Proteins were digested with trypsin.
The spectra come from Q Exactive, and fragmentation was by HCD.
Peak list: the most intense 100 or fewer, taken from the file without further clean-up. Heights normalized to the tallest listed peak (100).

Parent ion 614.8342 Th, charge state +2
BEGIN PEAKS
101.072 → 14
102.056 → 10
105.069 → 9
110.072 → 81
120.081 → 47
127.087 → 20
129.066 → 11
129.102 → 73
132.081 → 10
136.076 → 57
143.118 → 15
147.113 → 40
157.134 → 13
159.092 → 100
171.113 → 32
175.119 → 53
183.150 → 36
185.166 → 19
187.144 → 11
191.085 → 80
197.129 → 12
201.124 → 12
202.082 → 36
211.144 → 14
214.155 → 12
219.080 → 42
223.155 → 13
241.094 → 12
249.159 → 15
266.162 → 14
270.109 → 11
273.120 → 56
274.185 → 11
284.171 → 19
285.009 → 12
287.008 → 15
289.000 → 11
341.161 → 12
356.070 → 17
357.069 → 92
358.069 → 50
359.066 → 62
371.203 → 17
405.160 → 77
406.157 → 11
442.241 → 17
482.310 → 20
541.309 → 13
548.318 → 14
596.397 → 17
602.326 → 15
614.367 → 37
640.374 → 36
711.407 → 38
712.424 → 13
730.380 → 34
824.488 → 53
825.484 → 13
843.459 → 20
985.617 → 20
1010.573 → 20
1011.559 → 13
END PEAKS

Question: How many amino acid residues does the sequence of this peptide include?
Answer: Number of residues: 11.

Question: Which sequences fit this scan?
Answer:
1. M[+15.9949]AWLAVVASHK, confident

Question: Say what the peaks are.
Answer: immonium H 110.072, y(1)-H2O 129.102, y(1) 147.113, immonium W 159.092, a(2) 191.085, b(2) 219.080, y(2)-H2O 266.162, y(2) 284.171, b(3)-CH4SO 341.161, y(3) 371.203, b(3) 405.160, y(4) 442.241, y(5) 541.309, y(6) 640.374, y(7) 711.407, y(8) 824.488, y(8) isotope 825.484, y(9) 1010.573

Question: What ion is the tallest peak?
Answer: The m/z 159.092 peak is immonium W, meaning the immonium ion of tryptophan.

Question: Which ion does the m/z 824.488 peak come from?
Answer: The signal at m/z 824.488 corresponds to y(8), namely the last 8 residues (LAVVASHK), charge 1+.

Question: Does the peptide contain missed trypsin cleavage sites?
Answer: Missed sites: 0.

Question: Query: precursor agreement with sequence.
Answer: Error in ppm: +8.5 (calculated m/z 614.8290).